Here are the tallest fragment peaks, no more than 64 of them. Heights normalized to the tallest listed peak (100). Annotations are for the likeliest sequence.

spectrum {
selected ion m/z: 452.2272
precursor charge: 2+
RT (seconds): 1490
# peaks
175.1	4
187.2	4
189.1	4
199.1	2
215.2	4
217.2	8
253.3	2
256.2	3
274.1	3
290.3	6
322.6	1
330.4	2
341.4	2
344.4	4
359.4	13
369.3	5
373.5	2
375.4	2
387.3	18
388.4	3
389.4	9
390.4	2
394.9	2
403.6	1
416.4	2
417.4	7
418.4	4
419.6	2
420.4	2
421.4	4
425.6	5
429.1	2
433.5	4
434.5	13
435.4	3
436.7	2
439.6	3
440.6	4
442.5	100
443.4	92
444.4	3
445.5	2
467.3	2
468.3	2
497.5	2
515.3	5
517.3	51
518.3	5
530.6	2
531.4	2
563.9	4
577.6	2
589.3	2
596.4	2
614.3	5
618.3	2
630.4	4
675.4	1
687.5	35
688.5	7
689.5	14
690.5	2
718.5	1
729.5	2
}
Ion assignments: 175.1 (y1); 290.3 (y2); 389.4 (y3); 517.3 (y4); 630.4 (y5); 687.5 (y6); 217.2 (b2); 274.1 (b3); 387.3 (b4); 515.3 (b5); 199.1 (b2-H2O); 256.2 (b3-H2O); 369.3 (b4-H2O); 596.4 (b6-H2O); 189.1 (a2); 388.4 (b4 isotope); 390.4 (y3 isotope); 518.3 (y4 isotope); 688.5 (y6 isotope)
Putative peptide: DTGIQVDR (high, 90%)
Formula: C36H62N12O15; Matched intensity: 34%; Cleavages seen: 6 of 7; Source protein: Nitric oxide synthase 1 (Nos1, Q9Z0J4); Residues: 230-237; Taxon: Mus musculus; Observed mass: 902.440 Da

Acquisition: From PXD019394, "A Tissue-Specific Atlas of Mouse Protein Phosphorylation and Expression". In terms of species, the sample is from Mus musculus. Conditions of this sample: run type: fraction series; material: brain; extract: whole proteome, in-gel tryptic digest; fraction: 3. The proteins were cleaved with trypsin. Acquisition: CID on LTQ Orbitrap. Fragment m/z values are accurate only to about 0.5.